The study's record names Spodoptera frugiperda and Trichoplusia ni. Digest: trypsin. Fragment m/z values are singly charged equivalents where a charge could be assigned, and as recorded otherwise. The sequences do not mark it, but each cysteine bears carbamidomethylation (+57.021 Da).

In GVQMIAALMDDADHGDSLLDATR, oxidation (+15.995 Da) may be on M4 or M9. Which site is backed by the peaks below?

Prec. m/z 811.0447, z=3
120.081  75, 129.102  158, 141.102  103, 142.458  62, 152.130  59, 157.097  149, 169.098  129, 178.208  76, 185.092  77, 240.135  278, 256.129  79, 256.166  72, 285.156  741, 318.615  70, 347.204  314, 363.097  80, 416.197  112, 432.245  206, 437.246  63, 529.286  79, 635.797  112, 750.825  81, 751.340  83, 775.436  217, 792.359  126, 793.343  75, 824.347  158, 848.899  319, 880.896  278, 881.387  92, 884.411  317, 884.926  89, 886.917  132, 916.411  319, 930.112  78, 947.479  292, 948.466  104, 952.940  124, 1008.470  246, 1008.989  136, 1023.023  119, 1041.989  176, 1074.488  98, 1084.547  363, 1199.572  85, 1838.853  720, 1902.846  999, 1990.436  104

Site = M9; peptide = GVQMIAALM(+15.99)DDADHGDSLLDATR. A modification at M9 accounts for y16^2 at 880.896, y17^2 at 916.411 and y18 at 1902.846, whereas one at M4 does not.

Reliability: 0.99
Fragment annotation: 347.20 -> y3, 775.44 -> y7, 947.48 -> y9, 1084.55 -> y10, 1199.57 -> y11, 635.80 -> y12^2, 750.83 -> y14^2, 824.35 -> y15^2, 880.90 -> y16^2, 916.41 -> y17^2, 1902.85 -> y18, 1008.47 -> y19^2, 157.10 -> b2, 285.16 -> b3, 416.20 -> b4, 529.29 -> b5, 848.90 -> y16-CH4SO^2, 884.41 -> y17-CH4SO^2, 1838.85 -> y18-CH4SO, 129.10 -> a2, 256.17 -> IAA internal